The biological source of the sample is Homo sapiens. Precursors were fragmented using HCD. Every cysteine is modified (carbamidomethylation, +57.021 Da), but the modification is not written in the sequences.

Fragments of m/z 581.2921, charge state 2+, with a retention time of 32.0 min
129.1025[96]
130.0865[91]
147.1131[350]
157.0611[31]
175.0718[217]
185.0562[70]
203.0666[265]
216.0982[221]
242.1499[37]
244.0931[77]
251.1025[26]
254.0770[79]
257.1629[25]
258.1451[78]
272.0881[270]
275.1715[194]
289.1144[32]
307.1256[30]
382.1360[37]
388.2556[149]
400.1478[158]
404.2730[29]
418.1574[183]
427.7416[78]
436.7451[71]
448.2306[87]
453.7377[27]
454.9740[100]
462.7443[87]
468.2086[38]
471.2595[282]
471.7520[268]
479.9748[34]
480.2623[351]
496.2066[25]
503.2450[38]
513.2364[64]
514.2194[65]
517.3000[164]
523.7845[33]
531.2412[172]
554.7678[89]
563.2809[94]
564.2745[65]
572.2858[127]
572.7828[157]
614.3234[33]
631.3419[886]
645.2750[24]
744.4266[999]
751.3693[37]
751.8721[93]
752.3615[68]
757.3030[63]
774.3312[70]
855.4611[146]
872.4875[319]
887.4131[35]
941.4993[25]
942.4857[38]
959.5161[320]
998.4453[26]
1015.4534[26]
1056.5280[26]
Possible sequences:
1. DSSQLNELQK (very high)
Formula: C47H80N14O20; Monoisotopic mass: 1160.5673 Da; Mass error: +2.0 ppm; Explained intensity: 85%; Cleavages seen: 8 of 9; Protein: Coiled-coil domain-containing protein 172 (CCDC172, P0C7W6); Neutral mass: 1160.570 Da
Explained peaks:
mz,ion
147.1131,y1
275.1715,y2
388.2556,y3
517.3000,y4
631.3419,y5
744.4266,y6
872.4875,y7
436.7451,y7²⁺
959.5161,y8
480.2623,y8²⁺
203.0666,b2
418.1574,b4
531.2412,b5
774.3312,b7
887.4131,b8
129.1025,y1-H2O
130.0865,y1-NH3
257.1629,y2-H2O
258.1451,y2-NH3
855.4611,y7-NH3
427.7416,y7-H2O²⁺
941.4993,y8-H2O
942.4857,y8-NH3
471.2595,y8-H2O²⁺
471.7520,y8-NH3²⁺
185.0562,b2-H2O
272.0881,b3-H2O
400.1478,b4-H2O
513.2364,b5-H2O
514.2194,b5-NH3
757.3030,b7-NH3
998.4453,b9-NH3
175.0718,a2
503.2450,a5
572.2858,parent-H2O²⁺
572.7828,parent-NH3²⁺
216.0982,SQ internal
242.1499,QL internal
244.0931,NE internal